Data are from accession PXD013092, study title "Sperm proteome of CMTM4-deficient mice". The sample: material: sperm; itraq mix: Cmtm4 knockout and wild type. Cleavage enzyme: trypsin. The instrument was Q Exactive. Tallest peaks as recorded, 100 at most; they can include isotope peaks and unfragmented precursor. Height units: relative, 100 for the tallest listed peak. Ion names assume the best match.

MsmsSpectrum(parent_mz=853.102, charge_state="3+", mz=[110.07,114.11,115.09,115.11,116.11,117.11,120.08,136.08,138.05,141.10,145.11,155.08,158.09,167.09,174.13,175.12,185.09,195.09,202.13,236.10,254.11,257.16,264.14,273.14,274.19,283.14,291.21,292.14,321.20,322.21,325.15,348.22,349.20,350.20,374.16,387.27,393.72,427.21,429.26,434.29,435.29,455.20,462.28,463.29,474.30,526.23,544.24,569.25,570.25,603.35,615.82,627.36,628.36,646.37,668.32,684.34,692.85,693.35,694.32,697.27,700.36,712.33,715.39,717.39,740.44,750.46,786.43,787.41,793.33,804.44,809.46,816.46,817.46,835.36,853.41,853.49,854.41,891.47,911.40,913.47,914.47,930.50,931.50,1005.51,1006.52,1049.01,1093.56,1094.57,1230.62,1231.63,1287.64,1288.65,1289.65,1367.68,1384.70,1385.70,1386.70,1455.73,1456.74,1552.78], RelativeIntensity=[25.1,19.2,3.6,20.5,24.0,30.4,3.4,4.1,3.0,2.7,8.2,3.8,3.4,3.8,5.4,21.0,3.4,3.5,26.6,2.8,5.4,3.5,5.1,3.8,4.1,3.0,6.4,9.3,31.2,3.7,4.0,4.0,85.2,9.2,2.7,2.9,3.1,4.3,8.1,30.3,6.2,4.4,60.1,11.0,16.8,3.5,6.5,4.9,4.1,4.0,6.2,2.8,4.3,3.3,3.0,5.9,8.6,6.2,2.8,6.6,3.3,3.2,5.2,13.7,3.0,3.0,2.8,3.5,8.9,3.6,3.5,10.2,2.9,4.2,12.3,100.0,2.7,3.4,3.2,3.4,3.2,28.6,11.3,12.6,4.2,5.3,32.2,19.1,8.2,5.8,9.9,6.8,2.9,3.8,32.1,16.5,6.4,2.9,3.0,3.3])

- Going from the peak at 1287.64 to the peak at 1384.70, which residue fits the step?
  Peak-to-peak difference 97.06; matches proline (P), residue mass 97.05.

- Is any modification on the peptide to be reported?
  Yes. Mods: an iTRAQ 4-plex tag on the N-terminus.

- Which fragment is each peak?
  - 175.12: y1
- 274.19: y2
- 387.27: y3
- 474.30: y4
- 603.35: y5
- 717.39: y6
- 816.46: y7
- 930.50: y8
- 1093.56: y9
- 1230.62: y10
- 615.82: y10(2+)
- 1287.64: y11
- 1384.70: y12
- 692.85: y12(2+)
- 1455.73: y13
- 1552.78: y14
- 202.13: b1
- 349.20: b2
- 462.28: b3
- 646.37: b5
- 804.44: b7
- 891.47: b8
- 1005.51: b10
- 158.09: y1-NH3
- 257.16: y2-NH3
- 700.36: y6-NH3
- 913.47: y8-NH3
- 1367.68: y12-NH3
- 684.34: y12-NH3(2+)
- 628.36: b5-H2O
- 715.39: b6-H2O
- 786.43: b7-H2O
- 174.13: a1
- 321.20: a2
- 434.29: a3
- 155.08: int(GP)
- 167.09: int(GH-CO)
- 185.09: int(PS)
- 195.09: int(GH)
- 283.14: int(GGPA)
- 292.14: int(PGH)
- 455.20: int(PGHY)
- 569.25: int(PGHYN)
- 668.32: int(PGHYNV)
- 110.07: Imm-H
- 120.08: Imm-F
- 136.08: Imm-Y
- 145.11: intact tag
- 114.11: reporter ion
- 115.11: reporter ion
- 116.11: reporter ion
- 117.11: reporter ion
- 322.21: a2 isotope
- 350.20: b2 isotope
- 435.29: a3 isotope
- 463.29: b3 isotope
- 693.35: y12(2+) isotope
- 817.46: y7 isotope
- 914.47: y8-NH3 isotope
- 931.50: y8 isotope
- 1006.52: b10 isotope
- 1094.57: y9 isotope
- 1231.63: y10 isotope
- 1288.65: y11 isotope
- 1289.65: y11 2nd isotope
- 1385.70: y12 isotope
- 1386.70: y12 2nd isotope
- 1456.74: y13 isotope

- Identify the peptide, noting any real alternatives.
  #1 [iTRAQ4plex]-GFIPSSASGGPAPGHYNVNESLVR (99%)

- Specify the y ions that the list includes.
  y1, y2, y3, y4, y5, y6, y7, y8, y9, y10, y11, y12, y13 and y14.